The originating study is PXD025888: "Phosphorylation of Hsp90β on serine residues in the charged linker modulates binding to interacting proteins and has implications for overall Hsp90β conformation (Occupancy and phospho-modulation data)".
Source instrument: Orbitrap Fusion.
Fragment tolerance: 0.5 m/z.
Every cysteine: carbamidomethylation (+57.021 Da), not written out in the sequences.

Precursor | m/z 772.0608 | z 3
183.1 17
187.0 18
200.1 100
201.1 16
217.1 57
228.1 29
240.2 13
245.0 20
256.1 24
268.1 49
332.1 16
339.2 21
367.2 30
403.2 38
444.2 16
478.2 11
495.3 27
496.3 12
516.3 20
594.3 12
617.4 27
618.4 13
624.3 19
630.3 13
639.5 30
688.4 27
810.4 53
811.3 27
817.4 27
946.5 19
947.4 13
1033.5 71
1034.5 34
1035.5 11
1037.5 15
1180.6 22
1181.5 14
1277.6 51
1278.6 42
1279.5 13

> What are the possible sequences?
NLPGLVQEGEPFSEEATLFTK[Label:13C(6)15N(2)] [secure, 99%]

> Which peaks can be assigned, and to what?
200.1 a2 | 228.1 b2 | 256.1 y2 | 403.2 y3 | 478.2 b5-NH3 | 495.3 b5 | 496.3 b5 iso1 | 516.3 y4 | 594.3 b6 | 617.4 y5 | 618.4 y5 iso1 | 630.3 y11-H2O^2+ | 639.5 y11^2+ | 688.4 y6 | 817.4 y7 | 946.5 y8 | 947.4 y8 iso1 | 1033.5 y9 | 1034.5 y9 iso1 | 1037.5 b10 | 1180.6 y10 | 1181.5 y10 iso1 | 1277.6 y11 | 1278.6 y11 iso1

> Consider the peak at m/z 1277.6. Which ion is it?
m/z: 1277.6 | Ion: y11 | Description: the last 11 residues (PFSEEATLFTK), charge 1+

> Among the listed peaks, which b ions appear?
b2, b5, b6 and b10.